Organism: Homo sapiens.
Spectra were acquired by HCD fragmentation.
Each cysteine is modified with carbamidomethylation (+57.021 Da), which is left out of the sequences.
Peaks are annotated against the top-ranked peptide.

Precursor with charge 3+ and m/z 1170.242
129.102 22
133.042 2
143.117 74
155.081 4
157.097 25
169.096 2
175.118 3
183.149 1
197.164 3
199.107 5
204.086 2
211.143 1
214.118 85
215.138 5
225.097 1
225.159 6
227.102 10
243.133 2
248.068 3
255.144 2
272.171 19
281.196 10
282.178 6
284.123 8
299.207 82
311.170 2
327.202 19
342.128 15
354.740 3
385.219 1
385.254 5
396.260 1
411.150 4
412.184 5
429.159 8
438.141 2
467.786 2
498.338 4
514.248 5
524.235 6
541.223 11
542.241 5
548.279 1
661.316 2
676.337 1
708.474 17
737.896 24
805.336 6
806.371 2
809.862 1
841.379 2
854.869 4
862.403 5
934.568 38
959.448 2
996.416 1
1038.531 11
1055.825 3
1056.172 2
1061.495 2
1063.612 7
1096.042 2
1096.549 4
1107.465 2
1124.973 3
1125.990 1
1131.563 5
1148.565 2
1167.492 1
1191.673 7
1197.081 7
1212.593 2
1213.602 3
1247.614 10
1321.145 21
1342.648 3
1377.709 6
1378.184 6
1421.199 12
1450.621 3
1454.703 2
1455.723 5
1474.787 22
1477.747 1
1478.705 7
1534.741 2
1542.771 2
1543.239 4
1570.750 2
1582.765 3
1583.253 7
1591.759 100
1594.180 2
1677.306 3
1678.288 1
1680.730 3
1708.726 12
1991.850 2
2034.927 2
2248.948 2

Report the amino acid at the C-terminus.
R, that is, arginine.

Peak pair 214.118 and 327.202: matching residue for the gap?
That is a gap of 113.084, so it matches leucine or isoleucine (L/I) (residue mass 113.084).

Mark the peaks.
175.118 = y_1 +R; 272.171 = y_2 +P; 385.254 = y_3 +I; 498.338 = y_4 +L; 708.474 = y_6 +PI; 354.740 = y_6 2+; 934.568 = y_8 +PE; 467.786 = y_8 2+; 1063.612 = y_9 +E; 1191.673 = y_10 +Q; 1474.787 = y_13 +PGE; 737.896 = y_13 2+; 1038.531 = y_18 2+; 1096.042 = y_19 2+ +D; 1131.563 = y_20 2+ +A; 1197.081 = y_21 2+ +M; 1321.145 = y_23 2+ +FT; 1421.199 = y_25 2+ +SI; 1478.705 = y_26 2+ +D; 1543.239 = y_27 2+ +E; 1591.759 = y_28 2+ +P; 157.097 = b_2 +GV; 214.118 = b_3 +G; 327.202 = b_4 +I; 2034.927 = b_19; 255.144 = y_2-NH3; 1582.765 = y_28-H2O 2+; 1583.253 = y_28-NH3 2+; 129.102 = a_2; 299.207 = a_4; 155.081 = int PG; 183.149 = int IP-CO; 199.107 = int PE-CO; 211.143 = int IP; 227.102 = int PE; 284.123 = int PGE; 342.128 = int PED; 412.184 = int PGEQ; 429.159 = int PEDS; 541.223 = int PGEQE; 542.241 = int PEDSI; 133.042 = C(cam) immonium; 1096.549 = y_19 2+ isotope

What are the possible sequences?
GVGIPEDSIFTMADRGECVPGEQEPEPILIPR [firm]

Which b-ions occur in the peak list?
b2, b3, b4 and b19.

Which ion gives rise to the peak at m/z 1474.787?
The ion y_13 gives the peak at m/z 1474.787; it corresponds to the last 13 residues (PGEQEPEPILIPR), charge 1+.

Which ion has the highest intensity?
m/z 1591.759 is assigned as y_28 2+, that is, the last 28 residues (PEDSIFTMADRGECVPGEQEPEPILIPR), charge 2+.

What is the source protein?
Protein AMBP (AMBP, P02760), residues 171 to 202.